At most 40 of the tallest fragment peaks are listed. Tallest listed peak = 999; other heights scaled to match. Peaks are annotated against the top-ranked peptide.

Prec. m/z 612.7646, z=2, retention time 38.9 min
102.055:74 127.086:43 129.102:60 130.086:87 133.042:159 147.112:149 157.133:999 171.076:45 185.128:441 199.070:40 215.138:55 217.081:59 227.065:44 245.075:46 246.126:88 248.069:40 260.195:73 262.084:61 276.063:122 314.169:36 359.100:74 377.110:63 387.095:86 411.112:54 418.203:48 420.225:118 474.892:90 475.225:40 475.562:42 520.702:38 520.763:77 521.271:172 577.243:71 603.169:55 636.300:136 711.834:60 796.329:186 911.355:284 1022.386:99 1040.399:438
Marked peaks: 147.112 y1 +K, 260.195 y2 +I, 420.225 y3 +C[Carbamidomethyl], 521.271 y4 +T, 636.300 y5 +D, 796.329 y6 +C[Carbamidomethyl], 911.355 y7 +D, 1040.399 y8 +E, 520.702 y8^2, 577.243 y9^2 +L, 185.128 b2 +AL, 314.169 b3 +E, 129.102 y1-18, 130.086 y1-17, 1022.386 y8-18, 157.133 a2, 199.070 internal DT-18, 217.081 internal DT, 227.065 internal ED-18, 245.075 internal ED, 248.069 internal DC[Carbamidomethyl]-28, 262.084 internal TC[Carbamidomethyl], 276.063 internal DC[Carbamidomethyl], 359.100 internal C[Carbamidomethyl]DT-18, 377.110 internal C[Carbamidomethyl]DT, 102.055 immonium E, 133.042 immonium C(cam)
Sequence: ALEDC[Carbamidomethyl]DTC[Carbamidomethyl]IK 0.99
Calculated mass: 1223.5162 Da; Error: -1.3 ppm; Cleavages seen: 9 of 9; Source protein: Stress-induced-phosphoprotein 1 (bma-sti-1, A0A0J9Y4X1); Protein positions: 192-201; Organism: Brugia malayi

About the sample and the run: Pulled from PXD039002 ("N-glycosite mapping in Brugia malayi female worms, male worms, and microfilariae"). The biological material was derived from Brugia malayi. Protein cleavage by trypsin. Spectra from Q Exactive, fragmentation method HCD.